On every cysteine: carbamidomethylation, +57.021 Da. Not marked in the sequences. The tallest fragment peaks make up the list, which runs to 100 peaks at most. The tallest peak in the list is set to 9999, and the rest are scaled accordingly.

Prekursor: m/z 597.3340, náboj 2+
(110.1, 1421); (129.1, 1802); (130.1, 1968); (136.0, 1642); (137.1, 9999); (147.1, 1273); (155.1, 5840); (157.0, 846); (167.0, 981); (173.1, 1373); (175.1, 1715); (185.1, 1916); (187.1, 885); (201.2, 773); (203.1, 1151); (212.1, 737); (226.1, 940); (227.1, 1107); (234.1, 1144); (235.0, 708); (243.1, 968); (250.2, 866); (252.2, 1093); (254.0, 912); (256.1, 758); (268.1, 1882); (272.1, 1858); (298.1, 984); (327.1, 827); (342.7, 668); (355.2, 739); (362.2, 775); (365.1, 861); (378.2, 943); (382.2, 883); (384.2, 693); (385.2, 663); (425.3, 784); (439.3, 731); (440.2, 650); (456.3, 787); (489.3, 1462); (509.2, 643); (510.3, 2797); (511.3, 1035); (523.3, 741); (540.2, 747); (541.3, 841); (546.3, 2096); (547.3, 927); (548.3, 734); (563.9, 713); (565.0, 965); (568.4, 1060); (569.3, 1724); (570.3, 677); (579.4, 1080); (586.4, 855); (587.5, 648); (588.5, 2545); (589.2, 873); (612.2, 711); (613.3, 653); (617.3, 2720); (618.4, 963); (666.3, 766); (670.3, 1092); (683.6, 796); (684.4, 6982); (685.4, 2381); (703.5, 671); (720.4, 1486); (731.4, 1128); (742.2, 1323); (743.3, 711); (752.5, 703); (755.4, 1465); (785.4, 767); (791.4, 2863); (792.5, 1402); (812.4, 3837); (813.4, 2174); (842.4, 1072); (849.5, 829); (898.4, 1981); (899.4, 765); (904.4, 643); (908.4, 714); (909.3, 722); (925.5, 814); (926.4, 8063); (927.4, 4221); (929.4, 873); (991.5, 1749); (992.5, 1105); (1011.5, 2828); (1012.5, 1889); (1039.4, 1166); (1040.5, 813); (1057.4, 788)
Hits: {"R(+10.01)STTLDAGNIK(+8.01)": 0.99}
Modifications: a heavy SILAC label on R1 and a heavy SILAC label on K11
Mass error: +0.3 ppm
Intensity explained: 46%
Cleavages seen: 9 of 10
Protein match: Pre-mRNA-processing factor 40 homolog A (PRPF40A, O75400)
Taxon: Homo sapiens
Residues whose order the peaks leave open: R1-S2
Fragment matches: {"y1-H2O": 137.1, "y1": 155.1, "a2": 226.1, "b2": 254.0, "y2": 268.1, "a3": 327.1, "b3": 355.2, "y3": 382.2, "b4": 456.3, "y5": 510.3, "y5 isotope": 511.3, "a5": 541.3, "b5": 569.3, "b5 isotope": 570.3, "precursor-H2O(2+)": 588.5, "b6-H2O": 666.3, "b6": 684.4, "b6 isotope": 685.4, "y7-H2O": 720.4, "b7": 755.4, "b8": 812.4, "b8 isotope": 813.4, "b9-H2O": 908.4, "b9-NH3": 909.3, "b9": 926.4, "b9 isotope": 927.4, "b10": 1039.4, "b10 isotope": 1040.5}

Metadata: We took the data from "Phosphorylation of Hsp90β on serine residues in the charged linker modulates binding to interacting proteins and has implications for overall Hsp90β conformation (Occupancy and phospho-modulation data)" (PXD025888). Sample from Homo sapiens. Spectrometer: Orbitrap Fusion. Low-resolution MS/MS; allow 0.5 m/z on fragment masses.